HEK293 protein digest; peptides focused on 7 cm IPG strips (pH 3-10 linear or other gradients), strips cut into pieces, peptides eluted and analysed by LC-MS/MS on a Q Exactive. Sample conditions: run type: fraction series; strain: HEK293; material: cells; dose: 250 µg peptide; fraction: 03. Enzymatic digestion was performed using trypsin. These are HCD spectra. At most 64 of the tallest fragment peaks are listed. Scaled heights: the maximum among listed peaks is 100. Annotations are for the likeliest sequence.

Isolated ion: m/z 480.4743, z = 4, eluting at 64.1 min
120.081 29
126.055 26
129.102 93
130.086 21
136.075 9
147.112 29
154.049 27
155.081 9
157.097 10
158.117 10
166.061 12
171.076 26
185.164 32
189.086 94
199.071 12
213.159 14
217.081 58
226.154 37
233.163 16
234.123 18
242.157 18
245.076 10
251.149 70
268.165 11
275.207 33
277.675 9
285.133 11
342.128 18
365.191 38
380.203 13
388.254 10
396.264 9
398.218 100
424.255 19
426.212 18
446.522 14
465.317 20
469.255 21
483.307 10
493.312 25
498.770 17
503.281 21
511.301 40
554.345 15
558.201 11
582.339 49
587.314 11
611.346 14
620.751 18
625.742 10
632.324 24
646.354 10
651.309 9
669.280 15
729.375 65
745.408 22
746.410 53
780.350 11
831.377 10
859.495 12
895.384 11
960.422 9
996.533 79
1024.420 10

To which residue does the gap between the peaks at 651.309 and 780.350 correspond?
A residue mass of 129.043, that of glutamate (E), matches the observed gap of 129.041.

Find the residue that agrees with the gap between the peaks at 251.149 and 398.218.
The difference is 147.069, which corresponds to phenylalanine (F), residue mass 147.068.

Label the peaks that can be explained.
mz,ion
147.11,y1
275.21,y2
651.31,y5
780.35,y6
895.38,y7
1024.42,y8
620.75,y10 2+
669.28,y11 2+
446.52,y11 3+
251.15,b2
398.22,b3
511.30,b4
582.34,b5
129.10,y1-H2O
130.09,y1-NH3
587.31,y5-CH4SO
831.38,y7-CH4SO
960.42,y8-CH4SO
380.20,b3-H2O
483.31,a4
554.35,a5
469.26,internal HFLA
558.20,internal PSEED
120.08,imm F

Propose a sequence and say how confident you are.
{"LHFLAPSEEDEM(ox)NDKK": "99%"}

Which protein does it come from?
Prolyl 3-hydroxylase OGFOD1 (OGFOD1, Q8N543), residues 365 to 380.

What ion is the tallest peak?
m/z 398.218 is identified as b3, representing the first 3 residues (LHF), charge 1+.

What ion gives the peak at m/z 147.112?
At m/z 147.112: y1, corresponding to the last residue (K), charge 1+.

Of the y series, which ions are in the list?
y1, y2, y5, y6, y7, y8, y10 and y11.